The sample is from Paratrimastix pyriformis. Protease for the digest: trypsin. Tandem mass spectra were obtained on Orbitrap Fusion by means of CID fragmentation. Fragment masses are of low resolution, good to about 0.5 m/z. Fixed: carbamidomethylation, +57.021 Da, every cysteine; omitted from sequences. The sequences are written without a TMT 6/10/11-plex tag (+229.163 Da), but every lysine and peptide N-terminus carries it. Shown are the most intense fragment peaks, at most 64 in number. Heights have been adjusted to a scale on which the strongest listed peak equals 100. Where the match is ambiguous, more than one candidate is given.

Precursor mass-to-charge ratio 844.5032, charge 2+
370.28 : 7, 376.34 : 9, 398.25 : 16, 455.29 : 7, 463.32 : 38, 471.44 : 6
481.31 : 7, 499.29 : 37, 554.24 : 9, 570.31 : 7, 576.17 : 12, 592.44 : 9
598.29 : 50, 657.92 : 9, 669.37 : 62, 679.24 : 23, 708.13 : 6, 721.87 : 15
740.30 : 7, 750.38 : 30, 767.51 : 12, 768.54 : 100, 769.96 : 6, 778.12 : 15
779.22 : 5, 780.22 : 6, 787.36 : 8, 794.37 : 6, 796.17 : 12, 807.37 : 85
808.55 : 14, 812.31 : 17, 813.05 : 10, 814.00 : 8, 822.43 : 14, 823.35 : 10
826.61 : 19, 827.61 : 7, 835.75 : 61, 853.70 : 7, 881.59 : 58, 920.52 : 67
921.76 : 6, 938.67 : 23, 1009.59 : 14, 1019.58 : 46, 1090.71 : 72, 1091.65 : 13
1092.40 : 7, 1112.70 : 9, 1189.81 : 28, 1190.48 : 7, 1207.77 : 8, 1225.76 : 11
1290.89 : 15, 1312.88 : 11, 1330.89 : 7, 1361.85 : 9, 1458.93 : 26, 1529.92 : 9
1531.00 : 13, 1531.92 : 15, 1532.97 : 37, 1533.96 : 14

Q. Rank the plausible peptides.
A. PATVAVIGASESK
Probability: 99%

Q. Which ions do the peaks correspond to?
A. a2 370.28, y1 376.34, b2 398.25, y2 463.32, a3 471.44, b3-H2O 481.31, b3 499.29, a4 570.31, y3 592.44, b4 598.29, b5 669.37, y4 679.24, y5 750.38, b6 768.54, y6 807.37, y6 iso1 808.55, parent-H2O(2+) 835.75, b7 881.59, y7 920.52, b8 938.67, b9 1009.59, y8 1019.58, y9 1090.71, y9 iso1 1091.65, y10 1189.81, b11-H2O 1207.77, b11 1225.76, y11 1290.89, y12 1361.85

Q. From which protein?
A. Acetyl-CoA synthetase (PAPYR_1269, A0ABQ8UX06), residues 144 to 156.

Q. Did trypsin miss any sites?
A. None were missed.

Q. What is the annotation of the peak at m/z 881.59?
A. At m/z 881.59 the ion is b7, which denotes the first 7 residues (PATVAVI), charge 1+.

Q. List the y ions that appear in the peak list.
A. y1, y2, y3, y4, y5, y6, y7, y8, y9, y10, y11 and y12.